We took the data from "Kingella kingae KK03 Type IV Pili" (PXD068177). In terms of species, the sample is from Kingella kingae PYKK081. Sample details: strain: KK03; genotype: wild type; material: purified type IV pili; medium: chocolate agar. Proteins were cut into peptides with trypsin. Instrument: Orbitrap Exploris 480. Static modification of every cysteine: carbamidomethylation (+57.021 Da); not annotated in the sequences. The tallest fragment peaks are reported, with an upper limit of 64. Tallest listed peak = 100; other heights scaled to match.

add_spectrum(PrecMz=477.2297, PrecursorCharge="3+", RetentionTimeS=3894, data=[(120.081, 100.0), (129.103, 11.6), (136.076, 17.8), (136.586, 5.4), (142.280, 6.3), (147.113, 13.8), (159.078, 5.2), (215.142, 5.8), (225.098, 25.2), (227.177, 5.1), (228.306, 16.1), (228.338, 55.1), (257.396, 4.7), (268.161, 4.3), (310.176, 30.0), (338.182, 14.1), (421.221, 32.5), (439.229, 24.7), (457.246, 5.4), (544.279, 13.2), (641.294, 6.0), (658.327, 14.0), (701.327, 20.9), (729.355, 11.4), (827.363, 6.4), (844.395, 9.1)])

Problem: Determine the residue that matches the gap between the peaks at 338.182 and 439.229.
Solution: The observed gap, 101.047, agrees with the residue mass of threonine (T), 101.048.

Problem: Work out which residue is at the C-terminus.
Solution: Lysine [K].

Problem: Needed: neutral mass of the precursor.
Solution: 1428.667 Da. Working: subtract the proton mass 1.00728 from the m/z, then multiply by 3.

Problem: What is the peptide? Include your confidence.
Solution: HSLTFDANSFYK
Estimated confidence: 0.99

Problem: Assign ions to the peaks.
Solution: y1 147.113 | y2 310.176 | y3 457.246 | y4 544.279 | y5 658.327 | y6 729.355 | y7 844.395 | b2 225.098 | b3 338.182 | b4 439.229 | b6 701.327 | y1-H2O 129.103 | y5-NH3 641.294 | y7-NH3 827.363 | b4-H2O 421.221 | immonium F 120.081 | immonium Y 136.076